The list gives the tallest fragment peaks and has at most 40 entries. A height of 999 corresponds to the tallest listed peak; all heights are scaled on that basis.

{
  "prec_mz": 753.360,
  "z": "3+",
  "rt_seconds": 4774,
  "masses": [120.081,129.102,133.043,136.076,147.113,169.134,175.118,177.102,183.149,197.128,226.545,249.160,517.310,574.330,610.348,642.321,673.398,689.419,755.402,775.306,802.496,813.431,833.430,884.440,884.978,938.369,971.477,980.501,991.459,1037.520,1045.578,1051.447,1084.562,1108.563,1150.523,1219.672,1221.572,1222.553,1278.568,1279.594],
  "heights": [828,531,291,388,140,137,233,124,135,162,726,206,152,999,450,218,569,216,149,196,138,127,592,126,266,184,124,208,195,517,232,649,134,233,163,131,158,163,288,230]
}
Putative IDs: {"IYSDRDWDVAGFC[+57.0215]VGTLQR": "99%"}
PTMs: carbamidomethylation on C13
Formula: C99H148N28O31S
Explained intensity: 57%
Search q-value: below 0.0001
Source protein: Phosphoribosylformylglycinamidine cyclo-ligase (Ferpe_1969, H9UES4)
Residues: 159-177
Measured neutral mass: 2257.058 Da
Order not shown by the fragments: I1-Y2, S3-D8, T16-Q18
Identified fragments:
120.081: immonium F
133.043: immonium C(cam)
136.076: immonium Y
175.118: y1
249.160: a2
517.310: y4
574.330: y5
673.398: y6
833.430: y7
980.501: y8
991.459: y17++
1037.520: y9
1051.447: b8
1108.563: y10
1150.523: b9
1221.572: b10
1278.568: b11

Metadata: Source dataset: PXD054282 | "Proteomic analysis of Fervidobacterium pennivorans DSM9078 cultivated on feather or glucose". Sample organism: Fervidobacterium pennivorans DSM 9078. Experimental condition: strain: DSM 9078; genome: CP003260. Enzyme: trypsin. The instrument was Orbitrap Exploris 480.